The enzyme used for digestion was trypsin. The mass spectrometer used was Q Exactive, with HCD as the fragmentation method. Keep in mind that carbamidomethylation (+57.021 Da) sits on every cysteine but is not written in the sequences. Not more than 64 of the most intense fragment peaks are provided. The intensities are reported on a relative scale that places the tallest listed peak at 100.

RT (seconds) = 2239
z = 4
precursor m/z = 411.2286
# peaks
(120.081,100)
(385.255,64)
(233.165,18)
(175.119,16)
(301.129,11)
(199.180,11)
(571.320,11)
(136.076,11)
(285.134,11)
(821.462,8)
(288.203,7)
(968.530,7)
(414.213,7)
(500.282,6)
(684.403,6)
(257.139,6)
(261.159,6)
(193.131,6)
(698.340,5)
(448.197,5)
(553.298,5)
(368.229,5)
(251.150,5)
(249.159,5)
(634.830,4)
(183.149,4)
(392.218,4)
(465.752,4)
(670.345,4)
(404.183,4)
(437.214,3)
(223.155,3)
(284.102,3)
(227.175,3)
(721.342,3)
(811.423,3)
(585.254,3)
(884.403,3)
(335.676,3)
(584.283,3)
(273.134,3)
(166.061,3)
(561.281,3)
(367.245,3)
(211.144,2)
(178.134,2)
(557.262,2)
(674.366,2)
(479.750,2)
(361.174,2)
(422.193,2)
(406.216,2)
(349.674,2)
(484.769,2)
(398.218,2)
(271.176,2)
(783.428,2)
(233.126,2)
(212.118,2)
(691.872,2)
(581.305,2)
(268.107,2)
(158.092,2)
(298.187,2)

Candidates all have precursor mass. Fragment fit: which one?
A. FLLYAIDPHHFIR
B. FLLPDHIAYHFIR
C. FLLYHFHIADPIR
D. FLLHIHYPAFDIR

FLLYHFHIADPIR, candidate C. A count of matched b and y ions gives 5 for A, 4 for B, 15 for C and 4 for D.

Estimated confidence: very strong, 99%
Ion assignments:
| m/z | ion |
|---|---|
| 120.08 | imm F |
| 136.08 | imm Y |
| 158.09 | y1-NH3 |
| 175.12 | y1 |
| 183.15 | int PI-CO |
| 193.13 | y3 2+ |
| 199.18 | int LL-CO |
| 211.14 | int PI |
| 223.16 | int HI-CO |
| 227.18 | int LL |
| 233.17 | a2 |
| 251.15 | int HI |
| 257.14 | int HF-CO |
| 261.16 | b2 |
| 271.18 | y2-NH3 |
| 273.13 | int YH-CO |
| 285.13 | int HF |
| 288.20 | y2 |
| 301.13 | int YH |
| 367.25 | y3-H2O |
| 368.23 | y3-NH3 |
| 385.26 | y3 |
| 398.22 | int FHI |
| 414.21 | int LYH |
| 422.19 | int HFH |
| 437.21 | int HIAD |
| 448.20 | int YHF |
| 479.75 | b7 2+ |
| 484.77 | y8 2+ |
| 500.28 | y4 |
| 553.30 | y9 2+ |
| 561.28 | int LYHF |
| 571.32 | y5 |
| 585.25 | int YHFH |
| 634.83 | y10 2+ |
| 674.37 | b5 |
| 684.40 | y6 |
| 821.46 | y7 |
| 968.53 | y8 |